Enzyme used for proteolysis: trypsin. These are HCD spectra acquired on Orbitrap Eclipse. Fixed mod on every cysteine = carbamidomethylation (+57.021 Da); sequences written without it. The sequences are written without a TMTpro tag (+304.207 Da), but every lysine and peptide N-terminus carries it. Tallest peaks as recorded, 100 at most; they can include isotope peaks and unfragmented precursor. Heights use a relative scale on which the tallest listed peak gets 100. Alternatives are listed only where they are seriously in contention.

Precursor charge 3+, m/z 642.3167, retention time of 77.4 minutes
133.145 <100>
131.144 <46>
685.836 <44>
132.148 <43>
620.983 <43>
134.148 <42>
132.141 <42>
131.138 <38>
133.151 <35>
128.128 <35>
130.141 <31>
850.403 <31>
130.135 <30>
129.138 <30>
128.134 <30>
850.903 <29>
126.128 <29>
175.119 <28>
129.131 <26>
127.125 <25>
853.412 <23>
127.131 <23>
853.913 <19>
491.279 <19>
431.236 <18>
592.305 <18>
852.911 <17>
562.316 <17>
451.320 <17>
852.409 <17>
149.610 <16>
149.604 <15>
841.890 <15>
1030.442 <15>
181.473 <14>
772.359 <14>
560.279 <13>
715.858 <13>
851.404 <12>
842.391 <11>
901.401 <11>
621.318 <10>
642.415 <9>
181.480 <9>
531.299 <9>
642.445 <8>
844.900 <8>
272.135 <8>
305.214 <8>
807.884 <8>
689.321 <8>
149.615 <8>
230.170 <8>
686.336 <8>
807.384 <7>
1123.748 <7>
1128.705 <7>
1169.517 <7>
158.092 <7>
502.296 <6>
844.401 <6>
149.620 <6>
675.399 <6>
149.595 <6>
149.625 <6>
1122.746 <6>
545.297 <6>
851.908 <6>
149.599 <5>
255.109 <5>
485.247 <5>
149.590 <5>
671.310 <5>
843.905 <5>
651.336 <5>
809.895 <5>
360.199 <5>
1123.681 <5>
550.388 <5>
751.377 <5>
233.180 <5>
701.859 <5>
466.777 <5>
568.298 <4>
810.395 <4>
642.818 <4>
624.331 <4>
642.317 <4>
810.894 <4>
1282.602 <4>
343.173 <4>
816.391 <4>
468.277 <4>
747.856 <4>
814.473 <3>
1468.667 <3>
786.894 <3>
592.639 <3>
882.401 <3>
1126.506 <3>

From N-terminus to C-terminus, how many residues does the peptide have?
Peptide length = 14 residues.

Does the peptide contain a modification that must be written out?
Yes, the peptide bears oxidation on M8.

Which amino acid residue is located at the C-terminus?
That is arginine (R).

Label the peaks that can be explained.
y1 175.12, y3 360.20, y4 431.24, y5 560.28, y6 689.32, b2 491.28, b3 562.32, b4 675.40, b7++ 545.30, b10++ 747.86, y1-NH3 158.09, y2-NH3 272.14, y3-NH3 343.17, y6-H2O 671.31, y7-CH4SO 772.36, y8-CH4SO 901.40, y9-CH4SO 1030.44, b5-NH3 814.47, b12-H2O++ 809.90, parent-CH4SO+++ 620.98, parent+++ 642.32, tag ion 305.21, reporter 126.13, reporter 127.13, reporter 127.13, reporter 128.13, reporter 128.13, reporter 129.13, reporter 129.14, reporter 130.14, reporter 130.14, reporter 131.14, reporter 131.14, reporter 132.14, reporter 132.15, reporter 133.15, reporter 133.15, reporter 134.15, parent-CH4SO+++ M+1 621.32, b12-H2O++ M+1 810.40, b12-H2O++ M+2 810.89

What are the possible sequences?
{"ADALREEM[Oxidation]EEAANR": 0.99}

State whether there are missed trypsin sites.
1 missed, following R5.

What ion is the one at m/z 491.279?
That's b2 at m/z 491.279, in other words the first 2 residues (AD), charge 1+.

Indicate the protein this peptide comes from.
Rho GTPase-activating protein 44 (ARHGAP44, Q17R89, Homo sapiens), residues 176 to 189; number of other genes with the same peptide: 1.